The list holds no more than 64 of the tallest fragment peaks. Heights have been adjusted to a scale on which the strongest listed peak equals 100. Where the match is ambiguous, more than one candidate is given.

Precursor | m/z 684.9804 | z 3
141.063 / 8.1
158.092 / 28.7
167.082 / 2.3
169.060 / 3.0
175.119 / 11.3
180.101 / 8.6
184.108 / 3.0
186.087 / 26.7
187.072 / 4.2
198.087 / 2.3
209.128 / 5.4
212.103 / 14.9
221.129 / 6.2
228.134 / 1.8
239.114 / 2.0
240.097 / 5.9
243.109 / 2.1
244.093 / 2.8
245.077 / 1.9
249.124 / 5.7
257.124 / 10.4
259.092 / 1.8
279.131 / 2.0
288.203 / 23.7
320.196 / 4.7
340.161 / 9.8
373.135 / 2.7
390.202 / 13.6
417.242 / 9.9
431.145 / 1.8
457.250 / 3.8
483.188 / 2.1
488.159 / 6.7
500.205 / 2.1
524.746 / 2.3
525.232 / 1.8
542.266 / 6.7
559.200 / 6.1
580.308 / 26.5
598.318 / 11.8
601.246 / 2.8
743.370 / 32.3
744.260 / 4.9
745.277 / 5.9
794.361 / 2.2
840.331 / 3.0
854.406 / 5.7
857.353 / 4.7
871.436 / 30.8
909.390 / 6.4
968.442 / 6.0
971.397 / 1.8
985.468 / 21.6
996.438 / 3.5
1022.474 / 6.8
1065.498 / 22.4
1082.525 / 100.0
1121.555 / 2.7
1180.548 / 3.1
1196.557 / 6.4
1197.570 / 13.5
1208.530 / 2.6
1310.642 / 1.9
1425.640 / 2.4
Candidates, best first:
1. NAAGGEEDLNPNQYYEIR | 99%
Mods: none; Chemical formula: C87H129N25O33; Theoretical neutral mass: 2051.9185 Da; Bonds covered: 12 of 17; Observed mass: 2051.919 Da
Explained peaks:
mz,ion
158.092,a2
169.060,b2-NH3
175.119,y1
184.108,int. NP-CO
186.087,b2
187.072,int. GE
209.128,y3++
212.103,int. NP
228.134,int. LN
239.114,b3-H2O
240.097,b3-NH3
243.109,int. NQ
244.093,int. GGE
245.077,int. ED
257.124,b3
259.092,int. EE
288.203,y2
340.161,int. PNQ
373.135,int. GGEE
417.242,y3
483.188,b6-NH3
500.205,b6
580.308,y4
743.370,y5
840.331,b9-NH3
854.406,y6-NH3
857.353,b9
871.436,y6
968.442,y7-NH3
971.397,b10
985.468,y7
1065.498,y8-NH3
1082.525,y8
1196.557,y9

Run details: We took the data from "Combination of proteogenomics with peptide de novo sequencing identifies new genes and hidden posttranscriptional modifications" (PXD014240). organism=Sordaria macrospora. Sample conditions: strain: R19027 (wild type); genotype: wild type; genome: PRJNA391581; material: mycelium; time: 7 days; medium: BMM liquid medium; method: trypsin digestion, pH 8. Proteins were proteolysed with trypsin.